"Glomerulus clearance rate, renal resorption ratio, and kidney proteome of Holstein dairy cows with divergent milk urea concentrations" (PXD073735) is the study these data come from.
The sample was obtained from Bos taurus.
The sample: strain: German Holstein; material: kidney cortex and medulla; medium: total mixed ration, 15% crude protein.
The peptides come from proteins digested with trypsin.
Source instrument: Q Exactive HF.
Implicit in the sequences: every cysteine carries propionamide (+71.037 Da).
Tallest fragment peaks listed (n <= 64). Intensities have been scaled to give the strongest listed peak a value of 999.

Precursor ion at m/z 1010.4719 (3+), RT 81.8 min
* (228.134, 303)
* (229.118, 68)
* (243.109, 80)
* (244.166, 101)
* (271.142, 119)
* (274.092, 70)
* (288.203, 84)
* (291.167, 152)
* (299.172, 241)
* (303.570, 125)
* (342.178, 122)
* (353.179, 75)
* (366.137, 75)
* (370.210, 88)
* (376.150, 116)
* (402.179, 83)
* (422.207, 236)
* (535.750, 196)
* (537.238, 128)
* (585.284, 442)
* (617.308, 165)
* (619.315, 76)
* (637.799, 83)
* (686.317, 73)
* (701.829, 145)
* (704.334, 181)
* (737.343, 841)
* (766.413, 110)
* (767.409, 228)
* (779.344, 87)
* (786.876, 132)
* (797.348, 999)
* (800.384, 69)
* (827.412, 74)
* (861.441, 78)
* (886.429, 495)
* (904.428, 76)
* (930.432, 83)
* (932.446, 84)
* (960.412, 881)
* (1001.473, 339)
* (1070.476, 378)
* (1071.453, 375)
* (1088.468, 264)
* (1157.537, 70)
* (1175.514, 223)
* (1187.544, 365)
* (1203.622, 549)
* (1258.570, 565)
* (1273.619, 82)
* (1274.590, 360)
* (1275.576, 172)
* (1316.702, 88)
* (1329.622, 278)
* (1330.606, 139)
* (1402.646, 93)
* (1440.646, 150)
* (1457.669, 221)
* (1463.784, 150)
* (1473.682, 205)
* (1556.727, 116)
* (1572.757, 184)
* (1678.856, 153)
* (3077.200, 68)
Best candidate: YPGWLSPEACVQAVQAAVQYPYDMGSK [fairly high, 85%]
Mods: only the fixed ones
Monoisotopic mass: 3028.4099 Da
Mass error: -5.3 ppm
Bond coverage: 18 of 26
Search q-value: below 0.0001
Source protein: Peroxisomal bifunctional enzyme (EHHADH, A0AAA9SND8)
Residues: 224-250
Taxon: Bos taurus
Order not shown by the fragments: Y1-L5, P7-E8, P21-Y22, G25-K27
Peak identities: y3 = 291.167, y4 = 422.207, y5 = 537.238, y7 = 797.348, y8 = 960.412, y9 = 1088.468, y10 = 1187.544, y11 = 1258.570, y12 = 1329.622, y13 = 1457.669, y14 = 1556.727, b5 = 617.308, b6 = 704.334, b8 = 930.432, b9 = 1001.473, b10 = 1175.514, b11 = 1274.590, b12 = 1402.646, b13 = 1473.682, b14 = 1572.757, y7-H2O = 779.344, y9-H2O = 1070.476, y9-NH3 = 1071.453, y13-NH3 = 1440.646, b2-H2O = 243.109, int VQ = 228.134, int QAA = 271.142, int VQA = 299.172, int AVQA = 370.210, int PYD = 376.150, int CVQ = 402.179